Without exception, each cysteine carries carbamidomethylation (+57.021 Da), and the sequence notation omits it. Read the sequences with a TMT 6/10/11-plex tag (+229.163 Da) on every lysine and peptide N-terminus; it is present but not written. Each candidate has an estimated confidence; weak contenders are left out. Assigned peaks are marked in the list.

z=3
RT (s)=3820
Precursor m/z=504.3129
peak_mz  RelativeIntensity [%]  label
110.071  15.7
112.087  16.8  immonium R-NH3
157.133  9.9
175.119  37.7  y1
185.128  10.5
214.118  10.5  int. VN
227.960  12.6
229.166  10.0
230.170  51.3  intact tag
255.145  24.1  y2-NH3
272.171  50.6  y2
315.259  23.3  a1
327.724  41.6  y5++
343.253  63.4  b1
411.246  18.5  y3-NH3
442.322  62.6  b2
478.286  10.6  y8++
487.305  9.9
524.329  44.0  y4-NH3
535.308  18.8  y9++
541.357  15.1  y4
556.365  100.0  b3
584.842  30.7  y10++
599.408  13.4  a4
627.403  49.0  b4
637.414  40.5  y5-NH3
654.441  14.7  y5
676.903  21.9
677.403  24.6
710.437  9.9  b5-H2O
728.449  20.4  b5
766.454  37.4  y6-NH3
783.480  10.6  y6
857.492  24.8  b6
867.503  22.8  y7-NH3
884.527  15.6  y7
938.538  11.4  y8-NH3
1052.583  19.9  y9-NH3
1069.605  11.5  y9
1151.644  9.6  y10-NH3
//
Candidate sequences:
* LVNATELIRPR - 0.99
Modified residues: only the fixed ones
Formula: C64[13C]4H120N19[15N]O18
Error: -1.7 ppm
Bond coverage: 9 of 10
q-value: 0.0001
From protein: Methionine--tRNA ligase, cytoplasmic (MetRS, A1ZBE9)
Position in protein: 416-426
Organism: Drosophila melanogaster
Residues whose order the peaks leave open: I8-R9

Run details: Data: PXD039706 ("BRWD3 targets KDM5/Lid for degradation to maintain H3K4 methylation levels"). The sample was obtained from Drosophila melanogaster. Recorded for this sample: material: embryos; time: 18-24 h after egg laying; extract: anti-HA immunoprecipitation; mixed conditions: BRWD3-HA IP and Oregon-R control IP, 3 replicates each. The proteins were cleaved with trypsin. MS instrument: Orbitrap Fusion | fragmentation: HCD.